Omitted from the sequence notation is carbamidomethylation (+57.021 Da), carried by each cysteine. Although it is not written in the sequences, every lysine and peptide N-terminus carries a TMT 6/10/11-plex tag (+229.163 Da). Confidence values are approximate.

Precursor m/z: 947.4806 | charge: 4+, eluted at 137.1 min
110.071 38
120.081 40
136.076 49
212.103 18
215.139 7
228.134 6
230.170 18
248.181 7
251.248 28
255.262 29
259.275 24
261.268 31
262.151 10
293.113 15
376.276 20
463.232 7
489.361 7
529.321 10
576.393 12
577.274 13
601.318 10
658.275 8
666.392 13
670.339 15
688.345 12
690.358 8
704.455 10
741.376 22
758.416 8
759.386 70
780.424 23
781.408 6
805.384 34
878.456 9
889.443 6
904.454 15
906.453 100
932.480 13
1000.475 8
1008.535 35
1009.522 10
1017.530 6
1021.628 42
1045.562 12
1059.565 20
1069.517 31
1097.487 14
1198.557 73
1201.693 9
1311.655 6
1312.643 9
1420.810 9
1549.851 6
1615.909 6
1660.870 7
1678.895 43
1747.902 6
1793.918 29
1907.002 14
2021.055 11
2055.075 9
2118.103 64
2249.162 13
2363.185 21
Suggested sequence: DQQSAFYEILNMPNLN(+0.98)EEQRN(+0.98)GFIQSLK, 60% / DQQSAFYEILNMPN(+0.98)LNEEQRN(+0.98)GFIQSLK, 25%
Protein: Immunoglobulin G-binding protein A (spa, P38507)
Observed mass: 3785.893 Da
Fragment matches (top candidate):
110.071 38 ?
120.081 40 immonium F
136.076 49 immonium Y
212.103 18 internal PN
215.139 7 ?
228.134 6 internal LN
230.170 18 tag ion
248.181 7 ?
251.248 28 ?
255.262 29 ?
259.275 24 ?
261.268 31 ?
262.151 10 ?
293.113 15 internal YE
376.276 20 y1
463.232 7 ?
489.361 7 y2
529.321 10 ?
576.393 12 y3
577.274 13 ?
601.318 10 b3
658.275 8 ?
666.392 13 ?
670.339 15 b4-H2O
688.345 12 b4
690.358 8 ?
704.455 10 y4
741.376 22 b5-H2O
758.416 8 ?
759.386 70 b5
780.424 23 ?
781.408 6 ?
805.384 34 ?
878.456 9 a6
889.443 6 ?
904.454 15 ?
906.453 100 b6
932.480 13 ?
1000.475 8 ?
1008.535 35 ?
1009.522 10 ?
1017.530 6 ?
1021.628 42 y7
1045.562 12 ?
1059.565 20 y16++
1069.517 31 b7
1097.487 14 ?
1198.557 73 b8
1201.693 9 ?
1311.655 6 b9
1312.643 9 ?
1420.810 9 y10
1549.851 6 y11
1615.909 6 ?
1660.870 7 y12-H2O
1678.895 43 y12
1747.902 6 ?
1793.918 29 y13
1907.002 14 y14
2021.055 11 y15
2055.075 9 ?
2118.103 64 y16
2249.162 13 y17
2363.185 21 y18

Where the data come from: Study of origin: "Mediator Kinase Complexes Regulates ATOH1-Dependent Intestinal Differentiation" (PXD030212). The sample under study is from Mus musculus. Sample conditions: material: small intestinal organoids. Protein cleavage by trypsin. Instrument for these spectra: Orbitrap Exploris 480.